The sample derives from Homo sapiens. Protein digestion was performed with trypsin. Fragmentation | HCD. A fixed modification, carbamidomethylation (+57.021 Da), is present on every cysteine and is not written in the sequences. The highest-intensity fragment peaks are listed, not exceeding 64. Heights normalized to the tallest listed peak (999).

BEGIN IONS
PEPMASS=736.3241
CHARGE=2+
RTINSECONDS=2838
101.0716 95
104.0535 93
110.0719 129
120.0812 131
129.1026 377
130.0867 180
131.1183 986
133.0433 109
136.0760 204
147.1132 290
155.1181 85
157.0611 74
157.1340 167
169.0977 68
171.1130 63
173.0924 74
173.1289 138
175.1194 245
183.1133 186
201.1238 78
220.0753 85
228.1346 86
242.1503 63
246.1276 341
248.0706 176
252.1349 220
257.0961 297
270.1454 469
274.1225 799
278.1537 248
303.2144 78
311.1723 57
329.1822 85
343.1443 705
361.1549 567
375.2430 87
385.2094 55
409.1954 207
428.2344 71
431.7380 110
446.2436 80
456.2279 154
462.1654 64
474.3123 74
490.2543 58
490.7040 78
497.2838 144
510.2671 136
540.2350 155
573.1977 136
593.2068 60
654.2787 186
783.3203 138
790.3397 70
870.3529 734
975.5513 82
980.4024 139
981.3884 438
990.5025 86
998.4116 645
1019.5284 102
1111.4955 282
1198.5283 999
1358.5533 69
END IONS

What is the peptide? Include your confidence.
LCSIQSENMMMK - confident

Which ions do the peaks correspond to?
y10+: 1198.5283
b2+: 274.1225
y7+: 870.3529
b3-H2O+: 343.1443
y8+: 998.4116
b3+: 361.1549
y8-NH3+: 981.3884
y1-H2O+: 129.1026
a2+: 246.1276
y1+: 147.1132
y9+: 1111.4955
y2+: 278.1537
y3+: 409.1954
y5+: 654.2787
internal-SI-H2O: 183.1133
y1-NH3+: 130.0867
internal-CS: 248.0706
y4+: 540.2350
b4-H2O+: 456.2279
y8-H2O+: 980.4024
y6+: 783.3203
internal-SI-CO: 173.1289
imm. C(cam): 133.0433
imm. Q: 101.0716
imm. M: 104.0535
internal-SIQ: 329.1822
internal-CS-CO: 220.0753
y8-H2O++: 490.7040
internal-SI: 201.1238
y11+: 1358.5533
internal-SENM: 462.1654
internal-IQ: 242.1503
internal-SIQ-H2O: 311.1723